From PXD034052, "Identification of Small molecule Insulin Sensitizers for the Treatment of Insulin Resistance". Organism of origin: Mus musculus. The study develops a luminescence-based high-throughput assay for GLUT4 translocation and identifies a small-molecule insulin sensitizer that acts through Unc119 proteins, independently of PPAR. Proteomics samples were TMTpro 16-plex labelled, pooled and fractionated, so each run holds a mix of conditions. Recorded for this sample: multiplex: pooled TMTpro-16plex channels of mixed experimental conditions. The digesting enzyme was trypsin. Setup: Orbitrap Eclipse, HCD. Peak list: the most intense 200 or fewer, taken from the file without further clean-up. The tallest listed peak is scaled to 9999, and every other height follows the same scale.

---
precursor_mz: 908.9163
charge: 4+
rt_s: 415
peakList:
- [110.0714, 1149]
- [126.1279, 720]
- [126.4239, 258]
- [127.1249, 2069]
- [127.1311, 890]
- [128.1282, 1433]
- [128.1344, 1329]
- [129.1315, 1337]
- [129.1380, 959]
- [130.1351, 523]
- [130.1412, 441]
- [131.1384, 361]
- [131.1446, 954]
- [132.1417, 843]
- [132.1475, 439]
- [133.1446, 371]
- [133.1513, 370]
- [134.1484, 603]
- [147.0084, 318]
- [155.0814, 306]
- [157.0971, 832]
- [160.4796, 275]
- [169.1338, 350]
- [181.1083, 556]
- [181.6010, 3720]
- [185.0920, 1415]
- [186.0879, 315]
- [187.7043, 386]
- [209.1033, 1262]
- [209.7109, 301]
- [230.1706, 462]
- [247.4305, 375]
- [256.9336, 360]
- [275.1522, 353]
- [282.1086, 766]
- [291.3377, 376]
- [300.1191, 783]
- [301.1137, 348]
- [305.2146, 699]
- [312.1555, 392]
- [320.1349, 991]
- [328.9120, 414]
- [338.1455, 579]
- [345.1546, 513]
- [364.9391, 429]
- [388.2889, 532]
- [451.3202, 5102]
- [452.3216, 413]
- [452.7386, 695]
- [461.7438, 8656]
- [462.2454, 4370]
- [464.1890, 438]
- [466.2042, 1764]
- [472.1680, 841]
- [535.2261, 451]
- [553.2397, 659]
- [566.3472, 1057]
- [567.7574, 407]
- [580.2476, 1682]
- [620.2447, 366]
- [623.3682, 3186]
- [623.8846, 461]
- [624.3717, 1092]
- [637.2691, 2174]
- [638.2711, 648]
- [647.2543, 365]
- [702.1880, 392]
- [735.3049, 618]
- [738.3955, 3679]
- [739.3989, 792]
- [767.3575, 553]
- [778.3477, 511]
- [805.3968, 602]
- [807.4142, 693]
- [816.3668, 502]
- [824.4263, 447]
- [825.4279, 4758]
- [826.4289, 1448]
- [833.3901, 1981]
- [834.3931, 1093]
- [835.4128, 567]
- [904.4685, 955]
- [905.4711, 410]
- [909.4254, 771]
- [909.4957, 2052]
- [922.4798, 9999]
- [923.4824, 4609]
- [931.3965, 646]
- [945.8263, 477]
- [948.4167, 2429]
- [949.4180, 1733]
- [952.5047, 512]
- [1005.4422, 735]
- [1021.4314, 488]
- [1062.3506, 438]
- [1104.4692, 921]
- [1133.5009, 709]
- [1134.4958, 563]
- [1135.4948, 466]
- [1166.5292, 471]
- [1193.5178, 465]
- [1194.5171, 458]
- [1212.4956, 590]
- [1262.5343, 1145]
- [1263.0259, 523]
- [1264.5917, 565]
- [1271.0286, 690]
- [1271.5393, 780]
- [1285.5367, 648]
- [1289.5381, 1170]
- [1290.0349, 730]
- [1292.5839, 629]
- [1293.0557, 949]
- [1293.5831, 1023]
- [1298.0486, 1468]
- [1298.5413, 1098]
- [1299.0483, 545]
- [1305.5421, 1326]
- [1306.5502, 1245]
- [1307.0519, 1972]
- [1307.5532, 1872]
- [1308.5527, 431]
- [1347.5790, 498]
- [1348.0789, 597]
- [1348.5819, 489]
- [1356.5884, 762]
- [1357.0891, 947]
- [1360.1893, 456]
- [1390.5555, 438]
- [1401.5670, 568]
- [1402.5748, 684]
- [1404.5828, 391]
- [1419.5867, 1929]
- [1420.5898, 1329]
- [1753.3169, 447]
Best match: HAEQNGPVDGQGDNPGSQAAEHGADTAVPSDGDK(tmtpro) (confidence 99%)
Modifications: a TMTpro tag on K34
Molecular formula: C141[13C]7H227N45[15N]2O60
Theoretical neutral mass: 3631.6332 Da
Error: +0.8 ppm
Intensity explained: 76%
Bond coverage: 18 of 33
Neutral mass: 3631.636 Da
Order taken from the database: H1-A2, P7-V8, G12-D13, P15-T26, A27-V28
Assigned peaks:
mz,ion
451.32,y1
566.35,y2
623.37,y3
738.40,y4
825.43,y5
922.48,y6
461.74,y6 2+
209.10,b2
338.15,b3
466.20,b4
580.25,b5
637.27,b6
833.39,b8
948.42,b9
1005.44,b10
1133.50,b11
1305.54,b13
1419.59,b14
1271.03,b26 2+
807.41,y5-H2O
904.47,y6-H2O
452.74,y6-H2O 2+
320.13,b3-H2O
620.24,b6-NH3
816.37,b8-NH3
931.40,b9-NH3
1401.57,b14-H2O
1402.57,b14-NH3
1021.43,b21-H2O 2+
1298.05,b27-NH3 2+
1347.58,b28-NH3 2+
181.11,a2
805.40,a8
155.08,int. GP
157.10,int. PS-CO
185.09,int. PS
186.09,int. GQ
282.11,int. PSD-H2O
300.12,int. PSD
301.11,int. DGQ
312.16,int. PVD
472.17,int. PSDGD
110.07,imm H
305.21,tag ion
126.13,reporter ion
127.12,reporter ion
127.13,reporter ion
128.13,reporter ion
128.13,reporter ion
129.13,reporter ion
129.14,reporter ion
130.14,reporter ion
130.14,reporter ion
131.14,reporter ion
131.14,reporter ion
132.14,reporter ion
132.15,reporter ion
133.14,reporter ion
133.15,reporter ion
134.15,reporter ion
452.32,y1 13C
462.25,y6 2+ 13C
624.37,y3 13C
638.27,b6 13C
739.40,y4 13C
826.43,y5 13C
834.39,b8 13C
905.47,y6-H2O 13C
923.48,y6 13C
949.42,b9 13C
1134.50,b11 13C
1135.49,b11 13C2
1271.54,b26 2+ 13C
1298.54,b27-NH3 2+ 13C
1299.05,b27-NH3 2+ 13C2
1306.55,b13 13C
1307.55,b13 13C2
1308.55,b13 13C3
1348.08,b28-NH3 2+ 13C
1348.58,b28-NH3 2+ 13C2
1420.59,b14 13C